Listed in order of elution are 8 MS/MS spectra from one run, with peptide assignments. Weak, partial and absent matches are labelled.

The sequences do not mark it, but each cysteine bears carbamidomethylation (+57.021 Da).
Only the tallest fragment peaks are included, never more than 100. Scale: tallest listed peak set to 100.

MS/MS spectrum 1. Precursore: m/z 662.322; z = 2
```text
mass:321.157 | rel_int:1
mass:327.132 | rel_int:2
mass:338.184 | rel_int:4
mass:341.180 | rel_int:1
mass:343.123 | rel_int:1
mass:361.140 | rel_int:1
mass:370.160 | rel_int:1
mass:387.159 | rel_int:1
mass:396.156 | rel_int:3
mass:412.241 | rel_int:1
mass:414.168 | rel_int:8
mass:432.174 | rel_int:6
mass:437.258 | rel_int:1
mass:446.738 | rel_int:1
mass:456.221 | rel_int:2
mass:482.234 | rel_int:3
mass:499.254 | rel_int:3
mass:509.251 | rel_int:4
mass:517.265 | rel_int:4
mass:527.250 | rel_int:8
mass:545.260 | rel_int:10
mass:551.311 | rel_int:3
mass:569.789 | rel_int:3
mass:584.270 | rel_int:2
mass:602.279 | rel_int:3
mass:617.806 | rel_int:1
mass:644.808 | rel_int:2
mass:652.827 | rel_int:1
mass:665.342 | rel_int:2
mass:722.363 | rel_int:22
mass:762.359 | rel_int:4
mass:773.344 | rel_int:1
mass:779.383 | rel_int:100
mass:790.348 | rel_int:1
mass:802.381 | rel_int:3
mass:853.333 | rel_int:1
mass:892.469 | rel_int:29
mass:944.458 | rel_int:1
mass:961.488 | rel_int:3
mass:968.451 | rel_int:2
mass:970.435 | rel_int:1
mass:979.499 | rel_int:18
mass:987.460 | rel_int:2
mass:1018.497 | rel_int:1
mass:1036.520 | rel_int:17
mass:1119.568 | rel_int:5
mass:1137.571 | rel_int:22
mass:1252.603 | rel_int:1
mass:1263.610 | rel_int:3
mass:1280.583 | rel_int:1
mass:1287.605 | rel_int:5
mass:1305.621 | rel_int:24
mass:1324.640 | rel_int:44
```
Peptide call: unidentified

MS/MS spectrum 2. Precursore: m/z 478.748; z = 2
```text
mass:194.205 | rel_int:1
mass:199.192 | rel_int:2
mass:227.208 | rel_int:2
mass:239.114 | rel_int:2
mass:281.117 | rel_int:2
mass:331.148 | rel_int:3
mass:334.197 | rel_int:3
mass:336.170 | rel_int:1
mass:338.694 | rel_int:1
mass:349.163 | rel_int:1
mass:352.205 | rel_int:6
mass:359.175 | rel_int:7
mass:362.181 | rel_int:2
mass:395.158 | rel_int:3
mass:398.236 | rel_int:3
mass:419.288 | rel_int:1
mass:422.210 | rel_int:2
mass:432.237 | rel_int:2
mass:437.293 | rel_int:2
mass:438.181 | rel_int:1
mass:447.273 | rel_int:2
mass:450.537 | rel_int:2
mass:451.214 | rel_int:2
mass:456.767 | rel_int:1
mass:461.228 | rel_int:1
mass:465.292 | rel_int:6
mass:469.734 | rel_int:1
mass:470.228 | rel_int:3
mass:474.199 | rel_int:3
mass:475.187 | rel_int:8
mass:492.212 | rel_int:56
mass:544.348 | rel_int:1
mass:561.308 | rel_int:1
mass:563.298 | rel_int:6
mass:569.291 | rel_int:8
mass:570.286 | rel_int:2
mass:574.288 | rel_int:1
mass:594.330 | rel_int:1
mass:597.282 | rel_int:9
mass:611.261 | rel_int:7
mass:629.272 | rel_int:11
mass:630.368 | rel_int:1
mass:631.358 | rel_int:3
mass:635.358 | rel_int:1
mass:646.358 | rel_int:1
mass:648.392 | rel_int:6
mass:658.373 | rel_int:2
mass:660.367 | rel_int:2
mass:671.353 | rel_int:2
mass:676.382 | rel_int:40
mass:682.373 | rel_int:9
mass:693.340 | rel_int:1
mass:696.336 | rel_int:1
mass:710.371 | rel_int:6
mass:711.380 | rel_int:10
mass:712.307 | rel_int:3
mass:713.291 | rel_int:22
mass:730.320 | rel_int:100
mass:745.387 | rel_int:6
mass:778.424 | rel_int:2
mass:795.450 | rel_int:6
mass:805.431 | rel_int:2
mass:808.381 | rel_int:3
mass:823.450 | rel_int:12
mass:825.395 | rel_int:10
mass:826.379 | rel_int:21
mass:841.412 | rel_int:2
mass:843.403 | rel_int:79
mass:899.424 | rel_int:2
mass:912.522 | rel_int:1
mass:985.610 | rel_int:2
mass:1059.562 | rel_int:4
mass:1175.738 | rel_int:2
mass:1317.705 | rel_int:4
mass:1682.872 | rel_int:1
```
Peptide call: no reliable match

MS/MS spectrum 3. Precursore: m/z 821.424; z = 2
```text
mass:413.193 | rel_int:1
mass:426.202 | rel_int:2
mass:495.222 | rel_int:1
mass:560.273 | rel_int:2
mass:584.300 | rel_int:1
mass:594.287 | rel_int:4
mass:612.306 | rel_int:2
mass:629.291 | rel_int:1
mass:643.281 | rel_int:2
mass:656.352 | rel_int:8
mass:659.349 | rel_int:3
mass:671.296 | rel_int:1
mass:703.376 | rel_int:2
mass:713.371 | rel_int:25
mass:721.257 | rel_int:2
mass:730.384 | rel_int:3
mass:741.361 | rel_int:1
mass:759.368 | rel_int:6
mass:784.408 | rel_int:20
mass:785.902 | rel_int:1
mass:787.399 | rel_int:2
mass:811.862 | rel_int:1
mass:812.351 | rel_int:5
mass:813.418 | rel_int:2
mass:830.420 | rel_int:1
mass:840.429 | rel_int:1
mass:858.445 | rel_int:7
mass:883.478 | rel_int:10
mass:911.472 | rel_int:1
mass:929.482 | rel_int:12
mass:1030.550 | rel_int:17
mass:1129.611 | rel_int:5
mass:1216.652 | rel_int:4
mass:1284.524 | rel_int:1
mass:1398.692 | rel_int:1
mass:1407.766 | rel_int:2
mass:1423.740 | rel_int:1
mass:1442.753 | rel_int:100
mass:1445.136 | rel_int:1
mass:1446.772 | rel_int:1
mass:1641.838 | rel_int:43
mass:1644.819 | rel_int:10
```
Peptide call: no reliable match

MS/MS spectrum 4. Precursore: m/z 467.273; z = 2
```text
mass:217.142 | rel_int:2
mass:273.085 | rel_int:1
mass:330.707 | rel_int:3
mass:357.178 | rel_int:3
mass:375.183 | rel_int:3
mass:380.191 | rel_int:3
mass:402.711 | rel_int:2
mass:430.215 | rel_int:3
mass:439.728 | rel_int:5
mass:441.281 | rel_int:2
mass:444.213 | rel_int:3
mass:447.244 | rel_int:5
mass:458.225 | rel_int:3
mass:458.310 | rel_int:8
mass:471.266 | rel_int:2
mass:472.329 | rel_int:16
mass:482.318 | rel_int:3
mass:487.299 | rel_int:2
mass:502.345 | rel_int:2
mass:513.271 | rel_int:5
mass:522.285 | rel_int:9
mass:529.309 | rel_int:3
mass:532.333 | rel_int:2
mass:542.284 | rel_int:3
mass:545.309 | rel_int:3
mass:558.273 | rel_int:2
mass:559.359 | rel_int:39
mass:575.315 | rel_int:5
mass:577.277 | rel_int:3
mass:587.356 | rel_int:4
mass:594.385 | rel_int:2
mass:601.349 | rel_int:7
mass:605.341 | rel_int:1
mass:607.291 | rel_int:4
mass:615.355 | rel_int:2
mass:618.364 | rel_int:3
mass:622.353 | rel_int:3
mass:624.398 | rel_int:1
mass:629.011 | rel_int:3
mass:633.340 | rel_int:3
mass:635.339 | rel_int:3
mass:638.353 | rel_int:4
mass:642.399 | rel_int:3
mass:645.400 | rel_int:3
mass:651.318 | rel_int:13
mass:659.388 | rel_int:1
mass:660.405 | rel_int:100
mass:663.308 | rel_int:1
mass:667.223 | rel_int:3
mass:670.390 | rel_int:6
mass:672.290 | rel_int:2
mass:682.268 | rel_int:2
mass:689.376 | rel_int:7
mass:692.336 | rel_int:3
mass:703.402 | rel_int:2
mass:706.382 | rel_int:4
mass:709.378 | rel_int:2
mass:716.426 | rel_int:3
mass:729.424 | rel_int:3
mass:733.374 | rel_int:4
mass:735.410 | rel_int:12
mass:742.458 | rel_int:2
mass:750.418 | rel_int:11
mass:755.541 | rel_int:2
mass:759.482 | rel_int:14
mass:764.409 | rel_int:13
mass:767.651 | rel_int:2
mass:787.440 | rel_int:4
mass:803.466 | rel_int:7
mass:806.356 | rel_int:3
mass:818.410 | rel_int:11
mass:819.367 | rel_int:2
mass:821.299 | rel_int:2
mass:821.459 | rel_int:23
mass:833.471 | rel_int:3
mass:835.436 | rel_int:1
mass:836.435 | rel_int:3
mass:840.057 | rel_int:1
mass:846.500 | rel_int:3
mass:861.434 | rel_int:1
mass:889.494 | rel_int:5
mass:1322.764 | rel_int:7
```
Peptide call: SSVTSLLAR
Confidence: high
Fragment ions: {"y6^2+": 330.707, "b4-18": 357.178, "b4": 375.183, "b5-18": 444.213, "y4": 472.329, "y5": 559.359, "b6": 575.315, "y6-18": 642.399, "y6": 660.405, "b7-18": 670.390, "y7-17": 742.458, "y7": 759.482, "y8": 846.500}

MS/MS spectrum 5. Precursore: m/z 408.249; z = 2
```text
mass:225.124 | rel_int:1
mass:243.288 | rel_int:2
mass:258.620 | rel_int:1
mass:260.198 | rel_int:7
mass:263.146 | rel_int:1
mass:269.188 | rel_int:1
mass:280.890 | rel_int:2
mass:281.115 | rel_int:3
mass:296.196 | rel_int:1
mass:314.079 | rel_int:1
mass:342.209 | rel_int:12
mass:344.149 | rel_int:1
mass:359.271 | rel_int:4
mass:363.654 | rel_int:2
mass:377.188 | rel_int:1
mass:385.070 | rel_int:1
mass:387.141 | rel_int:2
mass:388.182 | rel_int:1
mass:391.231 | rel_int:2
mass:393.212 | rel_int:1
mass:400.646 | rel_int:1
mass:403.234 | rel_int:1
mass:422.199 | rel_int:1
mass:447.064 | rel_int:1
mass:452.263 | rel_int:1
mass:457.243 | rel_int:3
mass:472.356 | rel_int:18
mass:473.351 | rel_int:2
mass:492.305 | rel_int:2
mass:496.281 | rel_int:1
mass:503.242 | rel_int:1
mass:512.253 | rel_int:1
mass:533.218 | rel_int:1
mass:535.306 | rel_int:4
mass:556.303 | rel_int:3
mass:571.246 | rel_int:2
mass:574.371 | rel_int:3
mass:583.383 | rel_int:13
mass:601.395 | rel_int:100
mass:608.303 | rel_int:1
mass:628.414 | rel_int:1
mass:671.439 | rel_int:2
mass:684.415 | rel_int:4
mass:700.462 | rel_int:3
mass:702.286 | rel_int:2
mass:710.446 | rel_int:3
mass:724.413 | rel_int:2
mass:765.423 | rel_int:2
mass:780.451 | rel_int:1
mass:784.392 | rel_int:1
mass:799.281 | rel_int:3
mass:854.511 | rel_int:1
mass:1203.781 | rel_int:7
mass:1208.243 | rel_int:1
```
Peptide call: DVELVLK
Confidence: high
Fragment ions: {"y2": 260.198, "b3": 344.149, "y3": 359.271, "y4": 472.356, "b5": 556.303, "y5-18": 583.383, "y5": 601.395, "y6": 700.462}

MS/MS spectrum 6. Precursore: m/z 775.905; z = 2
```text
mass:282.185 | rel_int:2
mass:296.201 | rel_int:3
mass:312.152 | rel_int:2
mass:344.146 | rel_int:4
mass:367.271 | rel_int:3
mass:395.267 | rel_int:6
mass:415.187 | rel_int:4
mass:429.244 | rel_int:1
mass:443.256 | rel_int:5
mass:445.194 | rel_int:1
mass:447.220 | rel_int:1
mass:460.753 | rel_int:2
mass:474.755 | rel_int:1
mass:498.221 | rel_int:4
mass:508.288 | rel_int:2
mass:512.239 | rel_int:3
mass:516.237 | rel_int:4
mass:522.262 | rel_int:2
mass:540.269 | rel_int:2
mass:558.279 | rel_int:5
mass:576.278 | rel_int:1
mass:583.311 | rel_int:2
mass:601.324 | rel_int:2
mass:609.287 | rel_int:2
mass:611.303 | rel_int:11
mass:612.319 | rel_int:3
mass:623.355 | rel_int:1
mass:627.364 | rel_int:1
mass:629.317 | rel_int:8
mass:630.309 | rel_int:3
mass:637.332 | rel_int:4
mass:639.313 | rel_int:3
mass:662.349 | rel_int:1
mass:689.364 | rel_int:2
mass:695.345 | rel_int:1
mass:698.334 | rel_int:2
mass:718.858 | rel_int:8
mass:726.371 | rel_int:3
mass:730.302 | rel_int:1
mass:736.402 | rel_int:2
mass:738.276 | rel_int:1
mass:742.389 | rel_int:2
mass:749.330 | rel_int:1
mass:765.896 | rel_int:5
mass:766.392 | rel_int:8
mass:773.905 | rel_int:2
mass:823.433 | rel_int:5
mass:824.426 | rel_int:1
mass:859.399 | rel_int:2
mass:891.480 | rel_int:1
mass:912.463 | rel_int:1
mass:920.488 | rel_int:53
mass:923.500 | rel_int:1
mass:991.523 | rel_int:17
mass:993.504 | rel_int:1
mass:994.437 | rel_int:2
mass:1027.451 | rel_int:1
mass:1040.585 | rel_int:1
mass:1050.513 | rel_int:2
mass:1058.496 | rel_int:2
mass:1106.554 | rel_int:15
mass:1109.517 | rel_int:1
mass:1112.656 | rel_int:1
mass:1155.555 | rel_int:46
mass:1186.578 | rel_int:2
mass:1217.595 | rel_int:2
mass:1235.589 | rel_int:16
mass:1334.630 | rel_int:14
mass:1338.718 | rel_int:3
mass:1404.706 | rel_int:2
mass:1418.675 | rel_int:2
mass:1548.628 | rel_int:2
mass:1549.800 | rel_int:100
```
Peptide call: no confident match
Some peaks fit a peptide that may have been co-isolated: LTVEDAPSVEYVAR, 2+, precursor 774.90. Ions: y4 508.288, b5 558.279, b6 629.317, y5 637.332, b7 726.371, y6 736.402, y7 823.433, b9 912.463, y8 920.488, y9 991.523, y10 1106.554, y11 1235.589

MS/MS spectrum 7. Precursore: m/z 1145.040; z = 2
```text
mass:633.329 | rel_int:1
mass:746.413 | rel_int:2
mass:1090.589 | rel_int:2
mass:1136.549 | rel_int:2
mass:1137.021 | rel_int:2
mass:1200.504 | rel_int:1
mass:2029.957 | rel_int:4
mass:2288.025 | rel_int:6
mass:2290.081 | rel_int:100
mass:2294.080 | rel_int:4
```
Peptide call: unknown

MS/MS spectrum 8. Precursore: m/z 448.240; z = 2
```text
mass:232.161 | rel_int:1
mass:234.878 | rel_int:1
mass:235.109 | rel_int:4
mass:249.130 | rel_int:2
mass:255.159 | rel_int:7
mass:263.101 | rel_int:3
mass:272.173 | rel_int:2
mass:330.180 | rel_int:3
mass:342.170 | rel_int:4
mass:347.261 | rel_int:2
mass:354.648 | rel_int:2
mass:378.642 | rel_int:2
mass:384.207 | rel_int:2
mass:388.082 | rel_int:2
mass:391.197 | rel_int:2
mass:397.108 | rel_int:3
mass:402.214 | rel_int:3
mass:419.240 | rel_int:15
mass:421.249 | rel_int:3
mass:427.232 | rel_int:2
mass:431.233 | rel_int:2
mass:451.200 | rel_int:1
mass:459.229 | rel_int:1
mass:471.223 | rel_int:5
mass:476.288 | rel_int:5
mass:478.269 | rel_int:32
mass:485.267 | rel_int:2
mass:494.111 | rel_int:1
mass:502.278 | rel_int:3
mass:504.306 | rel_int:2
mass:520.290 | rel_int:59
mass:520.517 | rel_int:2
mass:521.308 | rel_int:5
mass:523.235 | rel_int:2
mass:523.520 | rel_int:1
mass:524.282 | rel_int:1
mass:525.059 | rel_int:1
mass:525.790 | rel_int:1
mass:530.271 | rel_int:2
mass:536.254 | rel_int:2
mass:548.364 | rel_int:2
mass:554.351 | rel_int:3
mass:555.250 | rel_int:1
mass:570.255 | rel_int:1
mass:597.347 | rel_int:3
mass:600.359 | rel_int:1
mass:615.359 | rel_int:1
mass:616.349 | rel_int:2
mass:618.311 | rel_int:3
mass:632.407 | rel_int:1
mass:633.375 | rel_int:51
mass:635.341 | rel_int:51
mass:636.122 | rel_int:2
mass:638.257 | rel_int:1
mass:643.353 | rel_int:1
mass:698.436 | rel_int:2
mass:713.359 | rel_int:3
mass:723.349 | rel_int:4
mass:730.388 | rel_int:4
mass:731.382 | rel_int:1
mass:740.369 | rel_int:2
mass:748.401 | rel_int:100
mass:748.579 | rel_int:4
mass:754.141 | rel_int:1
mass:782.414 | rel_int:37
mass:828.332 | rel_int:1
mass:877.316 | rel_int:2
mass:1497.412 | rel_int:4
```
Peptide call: FDITFPR
Confidence: high
Fragment ions: {"a2": 235.109, "b2": 263.101, "y2": 272.173, "y3-17": 402.214, "y3": 419.240, "b4-18": 459.229, "y4-18": 502.278, "y4": 520.290, "y5-18": 615.359, "y5-17": 616.349, "y5": 633.375, "y6-18": 730.388, "y6-17": 731.382, "y6": 748.401}

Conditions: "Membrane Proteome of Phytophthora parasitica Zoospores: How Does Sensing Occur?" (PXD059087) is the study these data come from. Organism(s): Phytophthora nicotianae. Experimental condition: material: zoospore flagella membrane fraction; time: zoospore stage; medium: V8 liquid medium, then 2% water agar for 7 days, zoospores released in water; extract: membrane-enriched (Mem-PER), SDS-PAGE gel band in-gel tryptic digest. For digestion, trypsin was used. Instrument: timsTOF Pro.